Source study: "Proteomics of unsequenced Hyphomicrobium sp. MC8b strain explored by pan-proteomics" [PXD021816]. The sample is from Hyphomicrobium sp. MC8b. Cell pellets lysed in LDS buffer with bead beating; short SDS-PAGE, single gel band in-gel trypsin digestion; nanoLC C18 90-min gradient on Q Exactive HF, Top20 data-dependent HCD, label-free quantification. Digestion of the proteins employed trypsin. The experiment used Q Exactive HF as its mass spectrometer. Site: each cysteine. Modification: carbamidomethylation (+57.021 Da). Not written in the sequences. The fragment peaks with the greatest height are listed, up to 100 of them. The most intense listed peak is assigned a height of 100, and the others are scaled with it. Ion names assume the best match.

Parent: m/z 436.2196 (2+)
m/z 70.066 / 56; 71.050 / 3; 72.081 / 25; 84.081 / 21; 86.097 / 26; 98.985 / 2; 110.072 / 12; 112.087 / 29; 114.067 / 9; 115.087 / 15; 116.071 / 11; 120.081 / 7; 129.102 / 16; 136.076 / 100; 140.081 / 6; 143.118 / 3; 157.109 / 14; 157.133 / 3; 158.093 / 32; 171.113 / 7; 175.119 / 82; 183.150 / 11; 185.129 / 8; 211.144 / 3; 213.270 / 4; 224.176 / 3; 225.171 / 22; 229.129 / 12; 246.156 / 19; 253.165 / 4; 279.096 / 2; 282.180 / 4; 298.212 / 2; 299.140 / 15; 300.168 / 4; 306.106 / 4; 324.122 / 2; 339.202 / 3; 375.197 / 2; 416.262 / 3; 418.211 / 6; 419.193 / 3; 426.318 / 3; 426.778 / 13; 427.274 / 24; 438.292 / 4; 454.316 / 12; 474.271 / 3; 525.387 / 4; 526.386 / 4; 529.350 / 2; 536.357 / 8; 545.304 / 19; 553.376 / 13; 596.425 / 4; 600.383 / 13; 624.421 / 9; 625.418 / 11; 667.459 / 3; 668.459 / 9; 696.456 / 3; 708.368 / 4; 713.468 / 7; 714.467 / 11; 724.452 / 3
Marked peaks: imm(V) at 72.081; imm(R-NH3) at 112.087; imm(Y) at 136.076; y1-H2O at 157.109; y1-NH3 at 158.093; y1 at 175.119; y2-NH3 at 229.129; y2 at 246.156; a2 at 299.140; y3 at 375.197; y4 at 474.271; y5 at 545.304; y6 at 708.368
Leading candidate: YYAVEAR [confident, 99%]
Modifications: none; Formula: C40H58N10O12; Error: +1.2 ppm; Intensity explained: 44%; Bonds covered: 6 of 6; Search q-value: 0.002; Protein match: Bifunctional protein PutA (HYPDE_35293, N0BF27); Order taken from the database: none